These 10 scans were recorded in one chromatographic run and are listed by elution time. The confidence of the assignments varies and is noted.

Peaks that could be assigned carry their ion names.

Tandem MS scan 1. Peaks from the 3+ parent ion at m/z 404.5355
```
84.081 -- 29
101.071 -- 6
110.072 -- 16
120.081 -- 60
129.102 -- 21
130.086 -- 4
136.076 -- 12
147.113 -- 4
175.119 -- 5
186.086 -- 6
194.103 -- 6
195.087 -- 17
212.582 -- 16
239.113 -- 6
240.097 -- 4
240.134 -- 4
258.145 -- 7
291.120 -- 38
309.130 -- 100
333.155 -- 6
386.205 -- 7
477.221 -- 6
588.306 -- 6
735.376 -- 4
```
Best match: no peptide assigned

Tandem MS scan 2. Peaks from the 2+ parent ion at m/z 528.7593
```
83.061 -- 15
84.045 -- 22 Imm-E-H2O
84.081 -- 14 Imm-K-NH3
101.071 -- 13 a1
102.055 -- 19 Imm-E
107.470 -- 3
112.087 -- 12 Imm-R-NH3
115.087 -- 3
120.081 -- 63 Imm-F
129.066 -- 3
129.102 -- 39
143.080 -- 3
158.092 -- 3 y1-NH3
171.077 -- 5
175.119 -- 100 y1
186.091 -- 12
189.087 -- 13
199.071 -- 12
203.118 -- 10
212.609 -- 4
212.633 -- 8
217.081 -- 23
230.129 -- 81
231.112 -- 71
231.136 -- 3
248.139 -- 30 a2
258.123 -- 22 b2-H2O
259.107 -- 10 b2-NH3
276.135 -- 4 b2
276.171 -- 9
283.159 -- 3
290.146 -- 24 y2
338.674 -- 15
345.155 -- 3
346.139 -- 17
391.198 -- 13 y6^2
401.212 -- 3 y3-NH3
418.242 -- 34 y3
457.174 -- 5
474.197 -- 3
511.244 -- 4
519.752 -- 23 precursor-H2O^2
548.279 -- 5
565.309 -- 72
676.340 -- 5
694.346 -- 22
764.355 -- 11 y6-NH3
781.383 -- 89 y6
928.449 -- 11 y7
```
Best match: QFAEYKDR
How sure: 0.75
Could also be: other - 0.25

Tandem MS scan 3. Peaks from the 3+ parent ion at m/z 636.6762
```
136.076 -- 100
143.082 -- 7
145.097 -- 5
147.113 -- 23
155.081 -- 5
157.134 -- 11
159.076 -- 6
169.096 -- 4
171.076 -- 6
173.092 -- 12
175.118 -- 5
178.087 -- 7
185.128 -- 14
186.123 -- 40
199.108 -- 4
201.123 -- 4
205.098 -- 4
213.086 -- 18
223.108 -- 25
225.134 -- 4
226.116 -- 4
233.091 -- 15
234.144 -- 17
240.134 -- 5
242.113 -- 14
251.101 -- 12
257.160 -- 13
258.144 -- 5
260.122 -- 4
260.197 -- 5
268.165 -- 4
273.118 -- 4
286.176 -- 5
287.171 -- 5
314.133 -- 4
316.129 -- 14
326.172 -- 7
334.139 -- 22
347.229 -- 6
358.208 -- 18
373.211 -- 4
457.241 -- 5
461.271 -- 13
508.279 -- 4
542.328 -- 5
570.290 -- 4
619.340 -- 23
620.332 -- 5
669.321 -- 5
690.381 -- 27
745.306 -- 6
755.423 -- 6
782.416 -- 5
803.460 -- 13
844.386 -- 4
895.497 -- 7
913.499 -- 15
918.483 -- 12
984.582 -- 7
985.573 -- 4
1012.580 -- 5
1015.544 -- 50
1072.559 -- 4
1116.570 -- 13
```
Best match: no peptide assigned

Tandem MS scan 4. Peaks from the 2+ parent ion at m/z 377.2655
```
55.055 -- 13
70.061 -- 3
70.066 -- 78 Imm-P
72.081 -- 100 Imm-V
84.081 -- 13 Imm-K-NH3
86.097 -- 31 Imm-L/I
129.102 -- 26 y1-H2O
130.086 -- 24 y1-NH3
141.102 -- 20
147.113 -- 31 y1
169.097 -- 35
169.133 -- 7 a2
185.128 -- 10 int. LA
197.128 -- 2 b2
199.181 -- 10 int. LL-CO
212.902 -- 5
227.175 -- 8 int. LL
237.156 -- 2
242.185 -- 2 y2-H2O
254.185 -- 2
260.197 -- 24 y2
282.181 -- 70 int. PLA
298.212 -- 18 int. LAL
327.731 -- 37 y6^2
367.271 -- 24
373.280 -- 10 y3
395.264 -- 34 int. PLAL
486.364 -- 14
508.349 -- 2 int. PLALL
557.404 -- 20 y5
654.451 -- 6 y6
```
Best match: VPLALLK
How sure: 0.80
Could also be: other - 0.20

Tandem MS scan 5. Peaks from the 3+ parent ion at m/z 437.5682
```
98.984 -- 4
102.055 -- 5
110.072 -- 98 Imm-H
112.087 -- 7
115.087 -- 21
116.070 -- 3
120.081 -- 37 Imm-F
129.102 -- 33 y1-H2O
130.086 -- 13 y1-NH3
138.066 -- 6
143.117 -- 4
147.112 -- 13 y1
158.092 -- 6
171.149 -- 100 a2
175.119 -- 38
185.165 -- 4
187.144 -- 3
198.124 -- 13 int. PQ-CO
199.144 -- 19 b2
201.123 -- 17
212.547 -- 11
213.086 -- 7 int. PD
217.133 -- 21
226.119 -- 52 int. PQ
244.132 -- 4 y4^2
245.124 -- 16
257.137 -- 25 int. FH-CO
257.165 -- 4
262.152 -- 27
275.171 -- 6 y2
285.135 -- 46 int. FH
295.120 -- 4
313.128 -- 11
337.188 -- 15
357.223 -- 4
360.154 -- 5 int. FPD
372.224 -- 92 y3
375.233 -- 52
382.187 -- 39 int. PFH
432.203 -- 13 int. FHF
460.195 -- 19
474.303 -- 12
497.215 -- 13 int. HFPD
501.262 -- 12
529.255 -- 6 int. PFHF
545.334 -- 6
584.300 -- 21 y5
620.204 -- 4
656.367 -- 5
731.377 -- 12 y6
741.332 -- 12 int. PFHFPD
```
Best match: VVPFHFPDPQK
How sure: 0.98
Modifications: none; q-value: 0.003

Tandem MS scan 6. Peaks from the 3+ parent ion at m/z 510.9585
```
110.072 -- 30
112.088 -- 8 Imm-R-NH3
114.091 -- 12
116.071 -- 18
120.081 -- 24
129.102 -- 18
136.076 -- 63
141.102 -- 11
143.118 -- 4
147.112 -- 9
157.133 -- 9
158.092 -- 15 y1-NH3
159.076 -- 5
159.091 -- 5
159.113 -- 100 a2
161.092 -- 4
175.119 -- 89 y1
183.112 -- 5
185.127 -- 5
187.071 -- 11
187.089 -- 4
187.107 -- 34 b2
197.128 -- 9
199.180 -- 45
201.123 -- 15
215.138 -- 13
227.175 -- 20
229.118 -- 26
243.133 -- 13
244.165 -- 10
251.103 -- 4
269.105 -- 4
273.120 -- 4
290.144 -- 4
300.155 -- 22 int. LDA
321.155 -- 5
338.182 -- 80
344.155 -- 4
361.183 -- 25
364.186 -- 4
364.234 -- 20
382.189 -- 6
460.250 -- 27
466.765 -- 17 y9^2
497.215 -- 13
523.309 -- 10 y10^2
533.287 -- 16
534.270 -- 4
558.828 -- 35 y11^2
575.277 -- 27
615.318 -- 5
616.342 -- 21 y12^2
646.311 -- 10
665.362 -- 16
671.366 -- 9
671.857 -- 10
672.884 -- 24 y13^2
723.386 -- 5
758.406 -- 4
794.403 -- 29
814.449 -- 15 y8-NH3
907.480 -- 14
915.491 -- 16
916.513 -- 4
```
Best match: SVLDALTGGATTIRR
How sure: 0.90
Modifications: none; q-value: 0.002

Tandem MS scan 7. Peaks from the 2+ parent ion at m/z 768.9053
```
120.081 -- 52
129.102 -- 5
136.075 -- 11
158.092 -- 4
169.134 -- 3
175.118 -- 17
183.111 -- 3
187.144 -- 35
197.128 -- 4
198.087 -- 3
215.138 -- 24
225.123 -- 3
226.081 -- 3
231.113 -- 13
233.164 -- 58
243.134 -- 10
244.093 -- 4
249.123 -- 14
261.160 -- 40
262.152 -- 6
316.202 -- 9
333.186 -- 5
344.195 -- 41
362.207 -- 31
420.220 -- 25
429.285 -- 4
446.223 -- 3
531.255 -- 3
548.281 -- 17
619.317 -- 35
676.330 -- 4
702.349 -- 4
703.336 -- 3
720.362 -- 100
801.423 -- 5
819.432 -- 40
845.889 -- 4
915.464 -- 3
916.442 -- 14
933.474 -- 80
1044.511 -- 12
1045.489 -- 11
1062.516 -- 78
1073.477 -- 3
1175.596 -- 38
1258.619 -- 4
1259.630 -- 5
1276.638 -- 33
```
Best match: no peptide assigned

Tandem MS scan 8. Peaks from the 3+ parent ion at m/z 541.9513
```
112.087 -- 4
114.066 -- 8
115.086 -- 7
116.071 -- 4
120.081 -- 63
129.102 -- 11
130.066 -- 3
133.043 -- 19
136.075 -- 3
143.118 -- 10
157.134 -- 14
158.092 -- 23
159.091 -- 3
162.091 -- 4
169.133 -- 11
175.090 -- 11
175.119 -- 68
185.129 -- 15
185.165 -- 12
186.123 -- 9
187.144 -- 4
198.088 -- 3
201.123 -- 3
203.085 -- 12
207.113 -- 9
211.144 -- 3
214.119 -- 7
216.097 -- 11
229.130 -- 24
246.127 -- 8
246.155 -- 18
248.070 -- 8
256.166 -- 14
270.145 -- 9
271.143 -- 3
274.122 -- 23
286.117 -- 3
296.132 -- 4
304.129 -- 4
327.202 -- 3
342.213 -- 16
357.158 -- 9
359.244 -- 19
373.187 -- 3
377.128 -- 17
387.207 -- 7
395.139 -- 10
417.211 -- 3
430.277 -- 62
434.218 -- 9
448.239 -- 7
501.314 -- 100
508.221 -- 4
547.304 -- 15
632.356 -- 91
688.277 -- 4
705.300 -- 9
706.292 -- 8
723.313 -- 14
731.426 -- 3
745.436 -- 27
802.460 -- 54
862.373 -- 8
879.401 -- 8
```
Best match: not identified

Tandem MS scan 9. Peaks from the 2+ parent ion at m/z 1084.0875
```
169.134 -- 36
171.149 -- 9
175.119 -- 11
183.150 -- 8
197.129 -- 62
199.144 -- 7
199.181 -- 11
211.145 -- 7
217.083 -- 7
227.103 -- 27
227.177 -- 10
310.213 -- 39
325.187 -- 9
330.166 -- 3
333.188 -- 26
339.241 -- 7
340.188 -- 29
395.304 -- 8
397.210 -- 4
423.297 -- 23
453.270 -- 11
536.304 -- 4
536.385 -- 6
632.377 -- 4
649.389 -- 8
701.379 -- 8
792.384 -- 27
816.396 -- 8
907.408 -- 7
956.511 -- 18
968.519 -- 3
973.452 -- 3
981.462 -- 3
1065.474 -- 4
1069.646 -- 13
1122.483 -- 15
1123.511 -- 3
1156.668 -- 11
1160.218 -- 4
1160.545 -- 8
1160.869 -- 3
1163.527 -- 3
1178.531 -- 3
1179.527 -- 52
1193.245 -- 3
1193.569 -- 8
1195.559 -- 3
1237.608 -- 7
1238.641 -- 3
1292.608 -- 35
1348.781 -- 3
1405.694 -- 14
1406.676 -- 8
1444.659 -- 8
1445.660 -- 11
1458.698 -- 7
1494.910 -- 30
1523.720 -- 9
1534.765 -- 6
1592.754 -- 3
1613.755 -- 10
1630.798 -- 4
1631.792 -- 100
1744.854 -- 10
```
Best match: no peptide assigned

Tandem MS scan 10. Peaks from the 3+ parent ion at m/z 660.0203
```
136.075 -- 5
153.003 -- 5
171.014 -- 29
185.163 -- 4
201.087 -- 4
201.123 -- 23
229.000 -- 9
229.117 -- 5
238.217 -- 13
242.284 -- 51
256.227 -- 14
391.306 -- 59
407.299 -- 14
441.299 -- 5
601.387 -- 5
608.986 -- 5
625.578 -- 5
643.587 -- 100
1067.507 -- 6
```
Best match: not identified

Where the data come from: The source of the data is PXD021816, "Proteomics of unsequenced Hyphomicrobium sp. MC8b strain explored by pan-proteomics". organism=Hyphomicrobium sp. MC8b. Differential label-free shotgun proteomics of the unsequenced dichloromethane-degrading bacterium Hyphomicrobium sp. MC8b grown with dichloromethane or methanol as sole carbon source (five biological replicates each in the study), searched against a pan-proteome database of 13 Hyphomicrobium genomes. The aim was to identify proteins needed for dichloromethane degradation, notably the DcmA dehalogenase. The sample: strain: MC8b; material: cells; medium: mineral minimal medium; time: exponential phase; genome: PRJEB40967. The protease here was trypsin. Instrument for these spectra: Q Exactive HF.